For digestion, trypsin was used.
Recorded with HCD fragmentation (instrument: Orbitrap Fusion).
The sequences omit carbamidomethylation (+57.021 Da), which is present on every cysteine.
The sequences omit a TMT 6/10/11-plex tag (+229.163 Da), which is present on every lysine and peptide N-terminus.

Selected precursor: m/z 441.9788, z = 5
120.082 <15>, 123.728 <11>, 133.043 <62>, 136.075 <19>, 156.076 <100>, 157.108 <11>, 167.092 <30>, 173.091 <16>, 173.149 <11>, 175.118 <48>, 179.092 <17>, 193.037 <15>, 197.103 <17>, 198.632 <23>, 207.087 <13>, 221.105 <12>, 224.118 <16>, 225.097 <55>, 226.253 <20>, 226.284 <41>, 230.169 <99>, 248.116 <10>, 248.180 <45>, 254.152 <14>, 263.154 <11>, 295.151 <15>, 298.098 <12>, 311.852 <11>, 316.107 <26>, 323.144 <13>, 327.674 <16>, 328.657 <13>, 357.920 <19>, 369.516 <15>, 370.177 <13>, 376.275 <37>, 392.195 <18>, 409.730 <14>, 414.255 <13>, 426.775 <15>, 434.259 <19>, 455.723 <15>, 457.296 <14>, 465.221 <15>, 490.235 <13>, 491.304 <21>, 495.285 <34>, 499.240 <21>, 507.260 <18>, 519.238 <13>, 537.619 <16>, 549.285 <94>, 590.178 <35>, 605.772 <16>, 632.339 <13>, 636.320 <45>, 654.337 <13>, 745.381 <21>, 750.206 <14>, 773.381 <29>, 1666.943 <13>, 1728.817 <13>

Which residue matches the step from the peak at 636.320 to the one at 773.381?
For a gap of 137.061, the match is histidine (H), with residue mass 137.059.

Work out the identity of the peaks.
120.082 immonium F | 133.043 immonium C(cam) | 156.076 y1+ | 230.169 cleaved tag | 298.098 y2-H2O+ | 316.107 y2+ | 323.144 HAGG internal | 434.259 b2+ | 455.723 b6++ | 490.235 b7-H2O++ | 499.240 b7++ | 549.285 b3+ | 590.178 y5+ | 636.320 b4+ | 745.381 a5+ | 750.206 y6+ | 773.381 b5+

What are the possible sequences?
FGDSHHSHAGGHCGGCCH
Estimated confidence: high